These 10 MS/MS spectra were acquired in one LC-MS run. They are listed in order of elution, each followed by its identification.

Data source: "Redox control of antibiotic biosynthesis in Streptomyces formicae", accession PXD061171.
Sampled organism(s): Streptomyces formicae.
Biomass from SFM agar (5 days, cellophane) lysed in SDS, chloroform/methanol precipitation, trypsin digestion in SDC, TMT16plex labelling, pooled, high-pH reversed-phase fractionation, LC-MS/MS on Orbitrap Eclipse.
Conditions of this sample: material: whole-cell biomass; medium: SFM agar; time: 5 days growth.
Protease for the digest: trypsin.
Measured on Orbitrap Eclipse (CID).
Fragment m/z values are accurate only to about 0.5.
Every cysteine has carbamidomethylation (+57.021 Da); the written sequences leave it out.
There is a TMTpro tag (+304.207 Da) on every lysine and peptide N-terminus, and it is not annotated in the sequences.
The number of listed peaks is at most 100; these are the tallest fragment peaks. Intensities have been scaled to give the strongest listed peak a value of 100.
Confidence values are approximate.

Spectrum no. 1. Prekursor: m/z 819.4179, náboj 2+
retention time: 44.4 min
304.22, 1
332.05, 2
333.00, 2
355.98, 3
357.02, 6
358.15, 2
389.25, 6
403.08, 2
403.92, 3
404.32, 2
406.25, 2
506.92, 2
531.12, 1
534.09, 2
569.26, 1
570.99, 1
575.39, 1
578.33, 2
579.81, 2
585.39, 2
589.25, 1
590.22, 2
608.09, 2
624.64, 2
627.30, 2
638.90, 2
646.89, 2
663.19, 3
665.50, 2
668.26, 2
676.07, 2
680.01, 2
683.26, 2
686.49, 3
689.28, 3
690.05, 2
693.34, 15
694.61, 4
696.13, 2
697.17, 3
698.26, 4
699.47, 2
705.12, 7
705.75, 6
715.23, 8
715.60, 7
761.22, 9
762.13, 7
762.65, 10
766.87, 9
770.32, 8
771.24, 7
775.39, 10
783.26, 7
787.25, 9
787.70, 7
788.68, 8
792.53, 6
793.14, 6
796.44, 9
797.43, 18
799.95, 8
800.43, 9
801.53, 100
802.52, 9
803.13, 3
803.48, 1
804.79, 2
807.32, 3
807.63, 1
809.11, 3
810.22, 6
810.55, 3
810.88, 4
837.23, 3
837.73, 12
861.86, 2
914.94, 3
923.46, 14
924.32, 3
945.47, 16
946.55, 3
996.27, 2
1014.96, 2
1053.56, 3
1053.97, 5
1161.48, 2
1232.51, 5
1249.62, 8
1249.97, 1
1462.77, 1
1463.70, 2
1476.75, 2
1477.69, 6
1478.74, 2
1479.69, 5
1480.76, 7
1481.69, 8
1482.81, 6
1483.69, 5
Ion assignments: y3 +TLR 389.25, y8 945.47, y10 +TD 1161.48, b4 693.34, b6 +TE 923.46, b9 +PND 1249.62, b11 +TL 1463.70, y6-NH3 698.26, p-H2O++ 810.55, b6 13C 924.32, y8 13C 946.55
Call: TATDTEPNDTLR
Certainty: probable
Runners-up: none found
PTMs: only the fixed ones
Elemental formula: C61[13C]7H113N17[15N]2O27
Theoretical neutral mass: 1636.8229 Da
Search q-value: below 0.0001
Taxon: Streptomyces formicae
Neutral mass: 1636.821 Da

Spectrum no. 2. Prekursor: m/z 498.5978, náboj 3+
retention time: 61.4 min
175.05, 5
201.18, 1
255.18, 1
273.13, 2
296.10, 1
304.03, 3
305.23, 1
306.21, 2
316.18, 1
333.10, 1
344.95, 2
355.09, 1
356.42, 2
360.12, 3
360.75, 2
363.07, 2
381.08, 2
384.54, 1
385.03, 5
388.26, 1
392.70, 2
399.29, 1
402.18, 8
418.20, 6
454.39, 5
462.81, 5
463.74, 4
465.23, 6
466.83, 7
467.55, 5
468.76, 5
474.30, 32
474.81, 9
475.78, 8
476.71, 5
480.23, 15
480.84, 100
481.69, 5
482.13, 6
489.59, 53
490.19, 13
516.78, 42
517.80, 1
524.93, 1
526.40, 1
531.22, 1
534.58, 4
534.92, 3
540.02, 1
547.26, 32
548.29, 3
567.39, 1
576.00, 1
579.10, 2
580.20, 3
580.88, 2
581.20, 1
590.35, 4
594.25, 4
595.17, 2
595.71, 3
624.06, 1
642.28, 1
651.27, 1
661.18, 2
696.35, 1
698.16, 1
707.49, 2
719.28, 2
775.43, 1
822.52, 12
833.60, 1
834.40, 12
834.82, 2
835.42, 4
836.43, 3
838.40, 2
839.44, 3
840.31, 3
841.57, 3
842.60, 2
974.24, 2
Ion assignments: y1 +R 175.05, y2 +E 304.03, y4 +GE 490.19, y5 +G 547.26, b3 +SVV 590.35, b4 +E 719.28, b5 +D 834.40, b6++ +L 474.30, y5 13C 548.29
Call: SVVEDLGGEER
Certainty: probable
Runners-up: none found
PTMs: only the fixed ones
Elemental formula: C56[13C]7H105N15[15N]2O24
Theoretical neutral mass: 1492.7694 Da
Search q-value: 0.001
Taxon: Streptomyces formicae
Neutral mass: 1492.772 Da

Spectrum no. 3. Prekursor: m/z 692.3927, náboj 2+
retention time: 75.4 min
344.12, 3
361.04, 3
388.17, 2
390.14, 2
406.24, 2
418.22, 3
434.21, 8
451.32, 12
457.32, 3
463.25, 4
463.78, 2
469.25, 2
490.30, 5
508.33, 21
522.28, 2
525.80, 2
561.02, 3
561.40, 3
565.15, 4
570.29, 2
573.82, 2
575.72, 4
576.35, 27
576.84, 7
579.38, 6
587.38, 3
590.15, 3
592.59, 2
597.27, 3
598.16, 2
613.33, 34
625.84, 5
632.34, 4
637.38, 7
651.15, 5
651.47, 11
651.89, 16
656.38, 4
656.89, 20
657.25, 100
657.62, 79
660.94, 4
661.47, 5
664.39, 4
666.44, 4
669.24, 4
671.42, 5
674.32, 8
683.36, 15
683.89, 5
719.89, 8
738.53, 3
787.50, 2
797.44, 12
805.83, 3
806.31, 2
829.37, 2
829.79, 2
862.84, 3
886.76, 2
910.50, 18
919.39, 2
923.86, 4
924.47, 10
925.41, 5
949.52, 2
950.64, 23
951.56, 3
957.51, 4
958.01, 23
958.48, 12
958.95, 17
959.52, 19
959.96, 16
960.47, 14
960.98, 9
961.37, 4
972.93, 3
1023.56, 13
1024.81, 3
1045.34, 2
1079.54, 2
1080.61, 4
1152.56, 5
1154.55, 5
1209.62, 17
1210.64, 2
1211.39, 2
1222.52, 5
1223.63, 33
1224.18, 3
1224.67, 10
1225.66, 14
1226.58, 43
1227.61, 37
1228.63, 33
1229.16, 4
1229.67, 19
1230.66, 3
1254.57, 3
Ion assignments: y5 587.38, y7 +SL 787.50, y8 +Y 950.64, b1 +E 434.21, b2 +Y 597.27, b4 +SL 797.44, b5 +L 910.50, b6 +L 1023.56, b7 +G 1080.61, b8 +E 1209.62, y3-NH3 344.12, y4-NH3 457.32, y5-NH3 570.29, b2-H2O 579.38, a1 406.24, a3 656.38, y8 13C 951.56, b8 13C 1210.64
Call: EYSLLLGER
Certainty: probable
Runners-up: none found
PTMs: only the fixed ones
Elemental formula: C56[13C]7H103N13[15N]2O19
Theoretical neutral mass: 1382.7730 Da
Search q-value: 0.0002
Taxon: Streptomyces formicae
Neutral mass: 1382.771 Da

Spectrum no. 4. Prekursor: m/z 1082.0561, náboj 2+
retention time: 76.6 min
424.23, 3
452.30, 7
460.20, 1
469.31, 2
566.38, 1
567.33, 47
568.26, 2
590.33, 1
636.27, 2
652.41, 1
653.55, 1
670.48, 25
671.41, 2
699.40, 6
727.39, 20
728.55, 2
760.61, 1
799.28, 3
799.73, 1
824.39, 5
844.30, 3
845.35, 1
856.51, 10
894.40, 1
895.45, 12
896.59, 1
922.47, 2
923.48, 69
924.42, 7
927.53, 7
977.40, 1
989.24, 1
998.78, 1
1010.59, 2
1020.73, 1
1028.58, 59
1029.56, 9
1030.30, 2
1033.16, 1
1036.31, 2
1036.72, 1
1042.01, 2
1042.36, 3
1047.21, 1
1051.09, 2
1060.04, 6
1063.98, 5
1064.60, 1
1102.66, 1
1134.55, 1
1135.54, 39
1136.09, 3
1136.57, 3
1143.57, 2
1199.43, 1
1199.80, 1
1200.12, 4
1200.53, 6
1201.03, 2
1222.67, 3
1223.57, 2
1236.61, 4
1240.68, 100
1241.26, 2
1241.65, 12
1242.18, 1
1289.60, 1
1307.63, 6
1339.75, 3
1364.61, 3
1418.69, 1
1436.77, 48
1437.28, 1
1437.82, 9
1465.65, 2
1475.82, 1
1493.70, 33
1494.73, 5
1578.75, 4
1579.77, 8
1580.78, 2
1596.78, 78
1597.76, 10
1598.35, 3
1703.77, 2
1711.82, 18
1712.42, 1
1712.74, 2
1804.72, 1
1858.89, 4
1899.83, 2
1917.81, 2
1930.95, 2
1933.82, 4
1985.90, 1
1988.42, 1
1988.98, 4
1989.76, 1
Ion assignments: y6 670.48, y8 +GE 856.51, y9 +A 927.53, y10 +T 1028.58, y12 +PD 1240.68, y13 +V 1339.75, y14 +P 1436.77, y15 +C 1596.78, y16 +D 1711.82, b1 +F 452.30, b2 +D 567.33, b3 +C 727.39, b4 +P 824.39, b5 +V 923.48, b7 +PD 1135.54, b8 +T 1236.61, b9 +A 1307.63, b10 +G 1364.61, b11 +E 1493.70, b16 1988.98, y12-H2O 1222.67, y15-H2O 1578.75, y15-NH3 1579.77, a1 424.23, a3 699.40, a5 895.45, a11 1465.65, b2 13C 568.26, y6 13C 671.41, b3 13C 728.55, b5 13C 924.42, y10 13C 1029.56, y12-H2O 13C 1223.57, b11 13C 1494.73, y15-NH3 13C 1580.78, y15 13C 1597.76
Call: FDCPVPDTAGEPLTIAR
Certainty: confident
Runners-up: none found
PTMs: only the fixed ones
Elemental formula: C89[13C]7H152N22[15N]2O30S
Theoretical neutral mass: 2162.1002 Da
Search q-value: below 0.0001
Taxon: Streptomyces formicae
Neutral mass: 2162.098 Da

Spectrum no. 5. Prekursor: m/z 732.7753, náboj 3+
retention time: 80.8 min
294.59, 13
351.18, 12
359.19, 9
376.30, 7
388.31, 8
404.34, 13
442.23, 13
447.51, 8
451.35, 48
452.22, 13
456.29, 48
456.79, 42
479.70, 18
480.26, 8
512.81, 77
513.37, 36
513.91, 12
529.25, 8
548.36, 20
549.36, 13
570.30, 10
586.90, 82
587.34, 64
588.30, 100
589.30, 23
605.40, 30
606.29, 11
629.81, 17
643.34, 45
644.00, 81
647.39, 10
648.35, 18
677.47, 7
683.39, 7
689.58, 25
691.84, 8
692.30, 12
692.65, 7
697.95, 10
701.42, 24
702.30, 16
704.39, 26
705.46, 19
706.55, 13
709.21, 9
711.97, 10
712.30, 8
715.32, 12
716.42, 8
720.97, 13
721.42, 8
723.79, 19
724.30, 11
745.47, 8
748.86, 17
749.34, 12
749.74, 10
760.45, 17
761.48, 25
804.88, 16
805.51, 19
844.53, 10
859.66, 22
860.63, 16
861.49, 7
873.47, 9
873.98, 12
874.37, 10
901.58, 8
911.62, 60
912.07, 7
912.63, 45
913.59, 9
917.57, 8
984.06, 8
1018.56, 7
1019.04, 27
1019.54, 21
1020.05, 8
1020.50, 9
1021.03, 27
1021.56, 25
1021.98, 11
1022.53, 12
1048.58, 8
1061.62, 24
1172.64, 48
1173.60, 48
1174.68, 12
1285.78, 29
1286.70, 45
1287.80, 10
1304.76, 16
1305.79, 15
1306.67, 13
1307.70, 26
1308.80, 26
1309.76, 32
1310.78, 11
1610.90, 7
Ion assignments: y1 +K 451.35, y2 +H 588.30, y3 +I 701.42, y5 +PL 911.62, y5++ 456.29, y6++ +I 512.81, y9++ +GVD 648.35, b1 +H 442.23, b4 +VGF 745.47, b5 +V 844.53, b6 +G 901.58, b7++ +G 479.70, b8++ +V 529.25, b9 +D 1172.64, b9++ 586.90, b10 +I 1285.78, b10++ 643.34, b11++ +P 691.84, b13++ +LI 804.88, b14++ +H 873.98, a2 513.37, y1 13C 452.22, y2 13C 589.30
Call: HVGFVGGVDIPLIHK
Certainty: confident
Runners-up: none found
PTMs: only the fixed ones
Elemental formula: C91[13C]14H168N22[15N]4O24
Theoretical neutral mass: 2195.3076 Da
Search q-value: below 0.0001
Taxon: Streptomyces formicae
Neutral mass: 2195.304 Da

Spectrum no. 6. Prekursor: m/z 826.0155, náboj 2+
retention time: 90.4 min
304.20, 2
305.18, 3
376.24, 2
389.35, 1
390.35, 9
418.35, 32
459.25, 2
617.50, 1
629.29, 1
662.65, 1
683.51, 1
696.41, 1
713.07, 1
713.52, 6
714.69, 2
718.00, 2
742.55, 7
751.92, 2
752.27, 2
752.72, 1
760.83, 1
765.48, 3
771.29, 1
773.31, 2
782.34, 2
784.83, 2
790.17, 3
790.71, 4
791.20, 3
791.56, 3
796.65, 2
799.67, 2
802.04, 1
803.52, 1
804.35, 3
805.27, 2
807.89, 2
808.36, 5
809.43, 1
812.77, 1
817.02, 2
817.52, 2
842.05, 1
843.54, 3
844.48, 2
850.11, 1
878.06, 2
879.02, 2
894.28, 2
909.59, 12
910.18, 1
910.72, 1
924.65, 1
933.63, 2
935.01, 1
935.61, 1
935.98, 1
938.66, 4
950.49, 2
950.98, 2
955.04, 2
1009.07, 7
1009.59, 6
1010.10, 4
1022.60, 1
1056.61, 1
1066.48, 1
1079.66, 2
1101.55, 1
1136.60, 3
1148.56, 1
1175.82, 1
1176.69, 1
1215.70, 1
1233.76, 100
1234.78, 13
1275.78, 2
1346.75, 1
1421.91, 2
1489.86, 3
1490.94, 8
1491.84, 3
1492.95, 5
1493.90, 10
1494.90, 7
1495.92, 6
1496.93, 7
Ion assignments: y7 713.52, y9 +PV 909.59, y12 +GGL 1136.60, y13 +P 1233.76, b1 +L 418.35, b5 742.55, b7 +PV 938.66, a1 390.35, p-H2O++ 817.02, y7 13C 714.69, y13 13C 1234.78
Call: LPGGLPVPIGASLR
Certainty: confident
Runners-up: none found
PTMs: only the fixed ones
Elemental formula: C70[13C]7H132N18[15N]2O19
Theoretical neutral mass: 1650.0153 Da
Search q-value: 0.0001
Taxon: Streptomyces formicae
Neutral mass: 1650.016 Da

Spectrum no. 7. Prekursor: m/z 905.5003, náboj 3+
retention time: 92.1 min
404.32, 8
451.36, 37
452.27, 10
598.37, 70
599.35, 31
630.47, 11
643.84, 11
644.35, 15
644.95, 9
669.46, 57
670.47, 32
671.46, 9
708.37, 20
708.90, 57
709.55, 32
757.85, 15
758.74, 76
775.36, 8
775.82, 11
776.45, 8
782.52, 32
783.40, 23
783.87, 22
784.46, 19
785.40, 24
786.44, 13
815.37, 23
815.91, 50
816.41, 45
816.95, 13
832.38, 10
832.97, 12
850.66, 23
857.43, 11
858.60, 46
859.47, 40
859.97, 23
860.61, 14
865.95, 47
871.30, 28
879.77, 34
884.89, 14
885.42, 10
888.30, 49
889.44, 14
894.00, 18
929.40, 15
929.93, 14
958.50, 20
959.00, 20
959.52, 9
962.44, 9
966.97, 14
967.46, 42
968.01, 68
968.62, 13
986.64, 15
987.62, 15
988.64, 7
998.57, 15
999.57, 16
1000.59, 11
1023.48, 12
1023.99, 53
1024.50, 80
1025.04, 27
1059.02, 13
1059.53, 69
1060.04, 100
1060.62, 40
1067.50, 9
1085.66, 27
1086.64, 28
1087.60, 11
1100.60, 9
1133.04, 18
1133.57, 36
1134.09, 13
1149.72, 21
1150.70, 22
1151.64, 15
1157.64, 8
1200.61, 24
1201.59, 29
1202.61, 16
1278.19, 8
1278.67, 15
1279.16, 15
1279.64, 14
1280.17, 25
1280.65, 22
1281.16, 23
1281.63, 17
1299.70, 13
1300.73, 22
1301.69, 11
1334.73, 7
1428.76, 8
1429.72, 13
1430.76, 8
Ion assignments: y1 +K 451.36, y2 +F 598.37, y3 +A 669.46, y4 +L 782.52, y6 +SE 998.57, y7 +S 1085.66, y8 +D 1200.61, y9 +V 1299.70, y10 +E 1428.76, b1 +V 404.32, b3 +IL 630.47, b5 +LD 858.60, b8 +GAY 1149.72, b9++ +H 644.35, b10++ +E 708.37, b12++ +VD 815.91, b15++ +SSE 967.46, b16++ +L 1023.99, b17++ +A 1059.53, b7 or y15++ 986.64, y1 13C 452.27, y2 13C 599.35, y3 13C 670.47
Call: VILLDGAYHEVDSSELAFK
Certainty: confident
Runners-up: none found
PTMs: only the fixed ones
Elemental formula: C112[13C]14H198N24[15N]4O37
Theoretical neutral mass: 2713.4824 Da
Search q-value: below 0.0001
Taxon: Streptomyces formicae
Neutral mass: 2713.479 Da

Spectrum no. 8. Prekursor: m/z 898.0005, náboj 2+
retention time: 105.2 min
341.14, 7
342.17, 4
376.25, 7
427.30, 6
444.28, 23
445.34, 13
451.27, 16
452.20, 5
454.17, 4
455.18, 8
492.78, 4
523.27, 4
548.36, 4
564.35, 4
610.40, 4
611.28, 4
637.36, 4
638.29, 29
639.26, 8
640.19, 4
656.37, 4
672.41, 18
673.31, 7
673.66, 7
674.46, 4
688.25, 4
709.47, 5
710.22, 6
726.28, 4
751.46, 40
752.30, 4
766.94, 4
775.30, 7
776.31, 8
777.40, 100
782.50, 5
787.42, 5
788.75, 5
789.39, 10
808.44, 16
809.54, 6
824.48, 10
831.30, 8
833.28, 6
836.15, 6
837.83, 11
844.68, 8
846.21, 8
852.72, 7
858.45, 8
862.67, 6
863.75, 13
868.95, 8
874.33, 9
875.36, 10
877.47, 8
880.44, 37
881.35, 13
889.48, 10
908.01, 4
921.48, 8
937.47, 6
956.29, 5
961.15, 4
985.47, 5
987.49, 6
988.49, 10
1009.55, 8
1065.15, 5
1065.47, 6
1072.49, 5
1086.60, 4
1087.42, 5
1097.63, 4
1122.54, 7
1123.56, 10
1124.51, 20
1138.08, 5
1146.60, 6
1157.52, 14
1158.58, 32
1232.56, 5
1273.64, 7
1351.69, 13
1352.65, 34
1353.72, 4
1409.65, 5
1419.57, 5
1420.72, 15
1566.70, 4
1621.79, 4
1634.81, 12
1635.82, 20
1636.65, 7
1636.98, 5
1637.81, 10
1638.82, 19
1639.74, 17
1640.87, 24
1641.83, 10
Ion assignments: y4 444.28, y6 +LD 672.41, y7 +D 787.42, y8 +S 874.33, y9 +L 987.49, y10 +V 1086.60, y11 +A 1157.52, b1 +A 376.25, b2 +F 523.27, b3 +D 638.29, b4 +A 709.47, b5 +V 808.44, b6 +L 921.48, b8 +SD 1123.56, b10 +LD 1351.69, y4-NH3 427.30, a3 610.40, b3 13C 639.26, y6 13C 673.31, b5 13C 809.54
Call: AFDAVLSDLDGVIR
Certainty: confident
Runners-up: none found
PTMs: only the fixed ones
Elemental formula: C74[13C]7H132N18[15N]2O25
Theoretical neutral mass: 1793.9848 Da
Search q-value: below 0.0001
Taxon: Streptomyces formicae
Neutral mass: 1793.986 Da

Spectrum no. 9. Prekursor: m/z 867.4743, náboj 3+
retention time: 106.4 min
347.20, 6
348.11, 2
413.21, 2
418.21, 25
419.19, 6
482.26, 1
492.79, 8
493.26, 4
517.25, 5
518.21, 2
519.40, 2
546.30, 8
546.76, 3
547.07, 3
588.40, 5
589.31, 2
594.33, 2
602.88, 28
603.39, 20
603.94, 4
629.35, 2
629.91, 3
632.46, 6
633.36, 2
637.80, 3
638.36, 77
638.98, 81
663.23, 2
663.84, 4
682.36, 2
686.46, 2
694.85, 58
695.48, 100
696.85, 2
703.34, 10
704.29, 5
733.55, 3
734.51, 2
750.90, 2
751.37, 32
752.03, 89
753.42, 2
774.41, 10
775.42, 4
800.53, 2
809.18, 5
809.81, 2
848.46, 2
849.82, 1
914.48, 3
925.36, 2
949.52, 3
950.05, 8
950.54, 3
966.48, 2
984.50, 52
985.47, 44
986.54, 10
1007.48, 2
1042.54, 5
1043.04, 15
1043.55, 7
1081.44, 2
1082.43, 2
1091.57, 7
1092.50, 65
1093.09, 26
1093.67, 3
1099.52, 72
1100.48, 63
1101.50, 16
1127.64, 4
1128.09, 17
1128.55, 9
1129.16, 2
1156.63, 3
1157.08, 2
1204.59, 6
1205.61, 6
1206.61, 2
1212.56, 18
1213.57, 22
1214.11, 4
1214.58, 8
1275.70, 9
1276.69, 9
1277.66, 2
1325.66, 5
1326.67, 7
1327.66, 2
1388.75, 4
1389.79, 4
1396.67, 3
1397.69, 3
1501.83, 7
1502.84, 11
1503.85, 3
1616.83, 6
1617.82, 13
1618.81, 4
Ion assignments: y3 +GDR 347.20, y4 +A 418.21, y5 +V 517.25, y6 +A 588.40, y7 +D 703.34, y8 +A 774.41, y10 +PI 984.50, y10++ 492.79, y11 +D 1099.52, y12 +L 1212.56, y13 +L 1325.66, y14 +A 1396.67, b2 +IT 519.40, b3 +L 632.46, b4 +T 733.55, b5 +D 848.46, b7 +DQ 1091.57, b8++ +L 602.88, b9 +A 1275.70, b9++ 638.36, b10 +L 1388.75, b10++ 694.85, b11 +L 1501.83, b11++ 751.37, b12 +D 1616.83, b12++ 809.18, b15++ +PIA 949.52, b17++ +DA 1043.04, b19++ +VA 1128.09, b21++ +GD 1213.57, y10-H2O 966.48, y21++ or b18++ 1092.50, y4 13C 419.19, y5 13C 518.21, b3 13C 633.36, y7 13C 704.29, b4 13C 734.51, y8 13C 775.42, b9 13C 1276.69, b10 13C 1389.79, y14 13C 1397.69
Call: ITLTDDQLALLDPIADAVAGDR
Certainty: confident
Runners-up: none found
PTMs: only the fixed ones
Elemental formula: C107[13C]7H191N27[15N]2O39
Theoretical neutral mass: 2599.4030 Da
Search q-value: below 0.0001
Taxon: Streptomyces formicae
Neutral mass: 2599.401 Da

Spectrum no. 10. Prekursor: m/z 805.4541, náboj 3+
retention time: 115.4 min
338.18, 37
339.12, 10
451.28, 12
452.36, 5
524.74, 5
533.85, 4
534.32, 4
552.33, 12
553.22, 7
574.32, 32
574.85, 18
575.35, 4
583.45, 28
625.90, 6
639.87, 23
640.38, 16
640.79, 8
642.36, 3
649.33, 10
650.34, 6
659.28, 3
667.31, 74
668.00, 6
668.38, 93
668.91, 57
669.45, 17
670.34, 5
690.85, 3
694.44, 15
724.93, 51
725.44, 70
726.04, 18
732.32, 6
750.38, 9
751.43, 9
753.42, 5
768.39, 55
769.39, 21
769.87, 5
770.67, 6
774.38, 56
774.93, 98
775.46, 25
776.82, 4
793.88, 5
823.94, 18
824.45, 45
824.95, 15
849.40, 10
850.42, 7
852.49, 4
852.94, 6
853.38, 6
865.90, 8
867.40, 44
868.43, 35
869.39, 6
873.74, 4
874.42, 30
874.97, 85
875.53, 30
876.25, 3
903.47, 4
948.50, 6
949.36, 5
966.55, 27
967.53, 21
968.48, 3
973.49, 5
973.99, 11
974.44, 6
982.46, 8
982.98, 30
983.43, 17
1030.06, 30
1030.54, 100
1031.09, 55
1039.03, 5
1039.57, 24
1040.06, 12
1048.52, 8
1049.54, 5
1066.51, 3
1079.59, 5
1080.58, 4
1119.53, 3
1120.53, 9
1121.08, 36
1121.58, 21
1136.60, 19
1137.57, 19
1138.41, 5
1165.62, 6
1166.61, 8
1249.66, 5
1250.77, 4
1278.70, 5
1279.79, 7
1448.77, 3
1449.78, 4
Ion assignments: y2 +YR 338.18, y3 +L 451.28, y4 +T 552.33, y5 +D 667.31, y6 +T 768.39, y7 +V 867.40, y8 +V 966.55, y9 +L 1079.59, y10 +G 1136.60, y11 +L 1249.66, b3 +LEF 694.44, b7 1066.51, b8 +V 1165.62, b8++ 583.45, b9 +L 1278.70, b9++ 639.87, b10++ +G 668.38, b11 +L 1448.77, b11++ 724.93, b12++ +V 774.93, b13++ +V 824.45, b14++ +T 874.97, b16++ +DT 982.98, b17++ +L 1039.57, b18++ +Y 1121.08, y4-H2O 534.32, y5-H2O 649.33, y6-H2O 750.38, y6-NH3 751.43, y7-H2O 849.40, y8-H2O 948.50, b7-H2O 1048.52, b16-H2O++ 973.49, b17-H2O++ 1030.06, y3 13C 452.36, y6 13C 769.39, b7-H2O 13C 1049.54, y9 13C 1080.58, y11 13C 1250.77, b11 13C 1449.78
Call: LEFLGDSVLGLVVTDTLYR
Certainty: confident
Runners-up: none found
PTMs: only the fixed ones
Elemental formula: C105[13C]7H181N23[15N]2O33
Theoretical neutral mass: 2413.3429 Da
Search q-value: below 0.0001
Taxon: Streptomyces formicae
Neutral mass: 2413.340 Da